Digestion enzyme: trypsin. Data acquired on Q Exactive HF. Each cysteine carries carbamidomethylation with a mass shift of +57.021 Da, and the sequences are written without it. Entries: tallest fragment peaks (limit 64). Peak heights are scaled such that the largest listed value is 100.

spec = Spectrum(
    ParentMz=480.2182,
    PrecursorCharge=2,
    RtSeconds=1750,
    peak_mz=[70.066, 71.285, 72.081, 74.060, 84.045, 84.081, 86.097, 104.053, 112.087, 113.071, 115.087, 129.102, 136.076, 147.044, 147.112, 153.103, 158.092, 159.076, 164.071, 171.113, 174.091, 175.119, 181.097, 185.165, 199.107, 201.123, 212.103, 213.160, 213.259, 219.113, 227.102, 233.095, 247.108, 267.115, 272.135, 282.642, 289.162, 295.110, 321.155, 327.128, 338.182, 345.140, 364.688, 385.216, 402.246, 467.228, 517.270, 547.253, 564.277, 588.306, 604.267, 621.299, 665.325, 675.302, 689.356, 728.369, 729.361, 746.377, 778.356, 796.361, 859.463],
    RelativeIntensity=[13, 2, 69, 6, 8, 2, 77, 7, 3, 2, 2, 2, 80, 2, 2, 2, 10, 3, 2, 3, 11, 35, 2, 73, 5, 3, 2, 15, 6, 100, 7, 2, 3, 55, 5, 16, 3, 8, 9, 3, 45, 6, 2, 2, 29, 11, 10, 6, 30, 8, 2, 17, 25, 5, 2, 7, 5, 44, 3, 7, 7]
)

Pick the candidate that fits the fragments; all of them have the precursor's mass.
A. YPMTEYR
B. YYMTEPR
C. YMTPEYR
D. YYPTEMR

C = YMTPEYR.

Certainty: high
Assignments:
- y1, 175.119
- y2, 338.182
- y3, 467.228
- y4, 564.277
- y4^2, 282.642
- y5, 665.325
- y6, 796.361
- b2, 295.110
- y1-NH3, 158.092
- y2-NH3, 321.155
- y4-NH3, 547.253
- y6-H2O, 778.356
- a2, 267.115
- imm P, 70.066
- imm T, 74.060
- imm E-H2O, 84.045
- imm M, 104.053
- imm R-NH3, 112.087
- imm Y, 136.076